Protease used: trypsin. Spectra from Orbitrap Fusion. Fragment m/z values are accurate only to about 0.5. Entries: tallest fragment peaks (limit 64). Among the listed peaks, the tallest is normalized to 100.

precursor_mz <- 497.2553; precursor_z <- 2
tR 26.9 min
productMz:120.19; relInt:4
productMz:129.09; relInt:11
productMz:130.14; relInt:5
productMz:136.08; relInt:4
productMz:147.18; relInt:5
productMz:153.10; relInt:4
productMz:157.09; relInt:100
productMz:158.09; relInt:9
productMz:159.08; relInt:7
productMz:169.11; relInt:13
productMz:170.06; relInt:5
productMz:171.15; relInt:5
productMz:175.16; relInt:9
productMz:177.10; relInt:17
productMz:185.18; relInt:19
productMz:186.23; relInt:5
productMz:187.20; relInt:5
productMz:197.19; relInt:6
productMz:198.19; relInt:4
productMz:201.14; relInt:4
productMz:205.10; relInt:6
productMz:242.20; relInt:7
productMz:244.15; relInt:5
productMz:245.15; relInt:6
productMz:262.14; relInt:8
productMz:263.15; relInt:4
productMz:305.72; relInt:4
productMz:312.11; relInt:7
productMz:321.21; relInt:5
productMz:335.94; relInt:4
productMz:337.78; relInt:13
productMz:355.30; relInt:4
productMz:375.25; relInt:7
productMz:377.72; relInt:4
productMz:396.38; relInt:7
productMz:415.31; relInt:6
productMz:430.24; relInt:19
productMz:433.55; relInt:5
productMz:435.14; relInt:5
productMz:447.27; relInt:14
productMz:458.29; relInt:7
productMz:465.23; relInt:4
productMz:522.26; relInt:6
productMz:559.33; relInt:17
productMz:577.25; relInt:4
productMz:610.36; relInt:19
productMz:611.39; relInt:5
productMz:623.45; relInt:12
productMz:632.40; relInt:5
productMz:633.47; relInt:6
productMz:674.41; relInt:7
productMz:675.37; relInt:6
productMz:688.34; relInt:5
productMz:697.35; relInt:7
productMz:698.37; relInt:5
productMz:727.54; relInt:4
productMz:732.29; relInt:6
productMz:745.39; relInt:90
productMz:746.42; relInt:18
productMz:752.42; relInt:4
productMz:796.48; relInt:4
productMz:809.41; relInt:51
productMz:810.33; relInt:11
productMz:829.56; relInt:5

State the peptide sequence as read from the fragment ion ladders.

The precursor ion at m/z 497.2553 carries charge 2+, so its neutral mass is 992.496 Da.

Start at 19.018 (water plus a proton) and follow the y series from the C-terminus:
y1 175.16: +156.14 = R
y2 262.14: +86.98 = S
y3 375.25: +113.11 = L/I
y4 522.26: +147.01 = tentatively F, or M(+15.99)
y5 623.45: +101.19 = T
y6 752.42: +128.97 = E
y7 809.41: +56.99 = G
From the final y ion to the full peptide (MH+): 184.09 = possibly A + L/I, or P + S

b series (read from the N-terminus; start 1.007, a proton):
b2 185.18: +184.17 = possibly A + L/I, or P + S
b3 242.20: +57.02 = G

Sequence with mass gaps: [gap 184.17]GET[gap 147.01]LSR. Leu and Ile weigh the same, so both are written L.

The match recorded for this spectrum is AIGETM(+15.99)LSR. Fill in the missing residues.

The gap of 184.17 is AI, calculated 184.121.
The gap of 147.01 is M(+15.99), calculated 147.035.
Total: 992.496 Da calculated, 992.496 Da from the precursor.

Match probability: 99%
Explained peaks: a2 at 157.09, y7 at 809.41, b2 at 185.18, y5 at 623.45, y7 M+1 at 810.33, y1 at 175.16, y2 at 262.14, b3 at 242.20, y3 at 375.25, y2-NH3 at 245.15, y4 at 522.26, y2-H2O at 244.15, y6 at 752.42